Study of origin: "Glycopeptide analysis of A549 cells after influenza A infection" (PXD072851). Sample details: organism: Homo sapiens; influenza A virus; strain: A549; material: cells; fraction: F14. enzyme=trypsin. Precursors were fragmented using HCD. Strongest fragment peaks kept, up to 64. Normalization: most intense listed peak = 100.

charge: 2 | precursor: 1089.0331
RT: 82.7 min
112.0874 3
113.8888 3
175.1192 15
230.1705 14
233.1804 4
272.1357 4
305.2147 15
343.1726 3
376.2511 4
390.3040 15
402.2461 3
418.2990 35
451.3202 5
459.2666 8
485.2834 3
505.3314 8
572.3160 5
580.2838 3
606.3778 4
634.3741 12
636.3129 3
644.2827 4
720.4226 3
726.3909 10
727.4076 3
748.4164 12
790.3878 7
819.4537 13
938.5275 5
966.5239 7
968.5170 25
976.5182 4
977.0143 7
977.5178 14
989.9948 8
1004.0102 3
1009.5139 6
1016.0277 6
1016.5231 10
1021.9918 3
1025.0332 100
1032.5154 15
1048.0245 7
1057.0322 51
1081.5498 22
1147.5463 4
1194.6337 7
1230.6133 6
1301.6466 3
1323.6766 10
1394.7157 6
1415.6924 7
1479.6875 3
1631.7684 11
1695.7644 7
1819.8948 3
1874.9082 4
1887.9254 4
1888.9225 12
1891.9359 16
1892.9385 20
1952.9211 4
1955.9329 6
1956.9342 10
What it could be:
- [+304.2071]-LSENAFDLEAM[+15.9949]SM[+15.9949]LNR (0.99)
Elemental formula: C85[13C]7H150N22[15N]2O32S2 | Precursor error: +2.4 ppm | Backbone bonds with an ion: 13 of 15 | Protein: Protein SON (SON, P18583) | Protein positions: 2237-2252 | Measured neutral mass: 2176.052 Da | Residues the ladder does not order: S12-M13, L14-N15
Peak annotations:
precursor-CH4SO^2	1057.0322
b1	418.2990
b7	1081.5498
a1	390.3040
y1	175.1192
tag ion	305.2147
y9-CH4SO	1032.5154
b5	819.4537
b4	748.4164
b3	634.3741
b9	1323.6766
b2	505.3314
y15-CH4SO	1695.7644
b6	966.5239
b8	1194.6337
y7-CH4SO	790.3878
b10	1394.7157
a6	938.5275
y5-CH4SO	572.3160
y2-NH3	272.1357
a3	606.3778
y10-CH4SO	1147.5463
y3	402.2461
y5	636.3129
a4	720.4226
y4-CH4SO	485.2834
y13-CH4SO	1479.6875
Imm-R-NH3	112.0874